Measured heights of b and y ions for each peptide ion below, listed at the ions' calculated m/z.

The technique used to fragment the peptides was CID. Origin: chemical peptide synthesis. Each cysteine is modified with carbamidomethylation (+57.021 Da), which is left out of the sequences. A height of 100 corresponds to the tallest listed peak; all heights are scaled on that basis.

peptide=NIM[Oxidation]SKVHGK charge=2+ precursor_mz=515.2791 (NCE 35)
204.134 22 y2
228.134 33 b2
284.682 7 y5 2+
295.652 7 b5 2+
328.198 4 y6 2+
341.193 33 y3
345.186 15 b6 2+
375.170 22 b3
401.716 56 y7 2+
413.716 26 b7 2+
440.262 41 y4
442.226 30 b8 2+
458.258 78 y8 2+
462.202 26 b4
568.357 11 y5
590.297 15 b5
655.389 52 y6
689.365 26 b6
802.424 100 y7
826.424 48 b7
883.445 30 b8

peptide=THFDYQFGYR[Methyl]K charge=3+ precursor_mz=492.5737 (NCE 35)
239.114 15 b2
269.161 2 y4 2+
342.695 6 y5 2+
386.182 3 b3
396.669 2 b6 2+
406.724 2 y6 2+
470.203 7 b7 2+
480.293 8 y3
501.209 5 b4
537.314 15 y4
545.769 7 y8 2+
619.304 100 y9 2+
664.273 5 b5
665.304 3 b10 2+
684.383 18 y5
687.833 2 y10 2+
792.331 6 b6
812.441 1 y6

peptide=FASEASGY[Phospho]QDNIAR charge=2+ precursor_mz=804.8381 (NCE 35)
246.156 11 y2
306.145 2 b3
359.240 10 y3
435.187 6 b4
473.283 14 y4
506.225 9 b5
508.714 2 y8 2+
552.229 6 y9 2+
587.748 7 y10 2+
588.310 18 y5
593.257 4 b6
650.278 4 b7
652.269 6 y11 2+
695.785 40 y12 2+
716.369 27 y6
731.304 5 y13 2+
893.308 8 b8
959.398 19 y7
1016.420 67 y8
1021.366 5 b9
1103.452 100 y9
1136.393 7 b10
1174.489 37 y10
1250.436 4 b11
1303.531 4 y11
1363.520 11 b12
1390.563 5 y12
1434.557 7 b13

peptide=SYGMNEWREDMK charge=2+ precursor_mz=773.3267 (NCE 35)
251.103 3 b2
278.153 31 y2
308.124 7 b3
393.180 3 y3
432.705 1 y6 2+
497.227 2 y7 2+
522.223 4 y4
554.248 4 y8 2+
619.768 6 y9 2+
634.754 3 b10 2+
648.279 34 y10 2+
678.324 9 y5
682.250 3 b6
700.274 3 b11 2+
729.811 5 y11 2+
864.403 19 y6
993.446 6 y7
1024.431 6 b8
1107.489 11 y8
1153.473 6 b9
1238.529 2 y9
1268.500 100 b10
1295.551 6 y10
1399.541 15 b11

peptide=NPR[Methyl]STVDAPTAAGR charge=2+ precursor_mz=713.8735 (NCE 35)
379.693 1 y8 2+
382.220 1 b3
469.252 1 b4
475.262 2 y5
570.299 1 b5
572.315 5 y6
608.326 5 y12 2+
626.818 2 b13 2+
643.352 100 y7
656.852 6 y13 2+
669.368 3 b6
758.379 3 y8
784.395 88 b7
855.432 5 b8
857.448 1 y9
958.495 2 y10
1045.527 9 y11
1053.532 1 b10
1124.569 2 b11
1195.607 1 b12
1252.628 2 b13

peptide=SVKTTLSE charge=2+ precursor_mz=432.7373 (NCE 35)
148.060 17 y1
187.108 29 b2
235.092 44 y2
315.203 5 b3
339.687 2 y6 2+
348.177 6 y3
359.211 4 b7 2+
389.221 1 y7 2+
416.250 3 b4
449.224 2 y4
517.298 5 b5
550.272 14 y5
630.382 49 b6
678.367 100 y6
717.414 35 b7

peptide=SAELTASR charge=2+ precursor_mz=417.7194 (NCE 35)
159.076 36 b2
175.119 7 y1
217.622 3 y4 2+
262.151 20 y2
288.119 44 b3
333.188 49 y3
338.685 27 y6 2+
374.203 5 y7 2+
401.203 78 b4
434.236 100 y4
502.251 24 b5
547.320 73 y5
573.288 7 b6
660.320 3 b7
676.362 78 y6

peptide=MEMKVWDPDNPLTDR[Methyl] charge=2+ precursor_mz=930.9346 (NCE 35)
392.131 4 b3
405.209 1 y3
471.238 6 y8 2+
520.226 8 b4
615.346 6 y5
619.294 24 b5
671.325 1 y11 2+
729.389 31 y6
735.373 7 y12 2+
800.893 27 y13 2+
805.374 15 b6
836.871 1 b14 2+
844.416 3 y7
865.414 1 y14 2+
920.400 49 b7
941.469 100 y8
1056.496 33 y9
1132.480 11 b9
1242.575 69 y10
1246.523 4 b10
1341.643 25 y11
1672.734 7 b14

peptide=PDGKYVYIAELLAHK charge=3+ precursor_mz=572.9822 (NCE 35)
199.605 3 b4 2+
213.087 19 b2
234.650 12 y4 2+
270.108 5 b3
284.172 13 y2
291.192 3 y5 2+
330.671 9 b6 2+
355.209 22 y3
391.232 22 y7 2+
398.203 45 b4
412.203 14 b7 2+
447.774 23 y8 2+
468.293 51 y4
504.263 12 b9 2+
529.306 61 y9 2+
561.267 55 b5
578.840 3 y10 2+
581.377 27 y5
625.327 35 b11 2+
660.335 87 b6
681.869 14 b12 2+
710.420 64 y6
717.387 12 b13 2+
724.419 22 y12 2+
752.930 96 y13 2+
781.457 100 y7
785.917 39 b14 2+
810.443 74 y14 2+
823.398 45 b7
894.541 34 y8
936.483 14 b8
1007.520 4 b9
1057.604 14 y9
1136.562 8 b10
1156.672 3 y10
1249.646 1 b11
1319.736 3 y11
1433.767 3 b13

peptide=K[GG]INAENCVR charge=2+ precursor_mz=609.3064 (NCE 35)
175.119 1 y1
271.158 2 b4 2+
274.187 3 y2
339.155 3 y5 2+
356.229 24 b2
434.218 8 y3
470.272 14 b3
522.251 2 b8 2+
541.309 9 b4
548.261 19 y4
670.352 8 b5
677.304 20 y5
748.341 25 y6
784.395 3 b6
862.384 100 y7
944.425 2 b7
975.468 5 y8
1043.494 6 b8

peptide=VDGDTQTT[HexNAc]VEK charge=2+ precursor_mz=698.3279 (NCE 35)
215.103 43 b2
272.124 7 b3
276.155 36 y2
375.224 27 y3
387.151 62 b4
454.732 8 y6 2+
488.199 38 b5
505.256 2 y7 2+
562.770 2 y8 2+
591.280 56 y9 2+
616.257 79 b6
648.794 10 y10 2+
717.305 31 b7
780.399 80 y5
908.457 100 y6
1009.505 89 y7
1120.500 2 b9
1124.532 20 y8
1181.553 97 y9
1249.543 11 b10
1296.580 9 y10

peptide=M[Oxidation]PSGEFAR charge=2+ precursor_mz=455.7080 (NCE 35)
175.119 10 y1
245.095 51 b2
246.156 57 y2
332.127 10 b3
333.664 5 y6 2+
382.190 22 y7 2+
389.149 6 b4
393.224 68 y3
518.192 5 b5
522.267 9 y4
579.289 53 y5
665.260 2 b6
666.321 100 y6
736.297 3 b7
763.373 35 y7

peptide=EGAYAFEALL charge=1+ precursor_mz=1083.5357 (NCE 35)
592.334 2 y5
639.277 5 b6
768.320 8 b7
826.435 2 y7
839.357 31 b8
952.441 100 b9

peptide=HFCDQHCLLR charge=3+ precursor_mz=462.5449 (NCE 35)
175.119 8 y1
285.135 23 b2
288.203 8 y2
349.692 17 y5 2+
401.287 17 y3
413.721 46 y6 2+
445.165 8 b3
493.174 8 b7 2+
549.716 10 b8 2+
551.250 38 y8 2+
560.192 100 b4
561.318 77 y4
606.258 8 b9 2+
624.784 71 y9 2+
688.251 17 b5
698.377 8 y5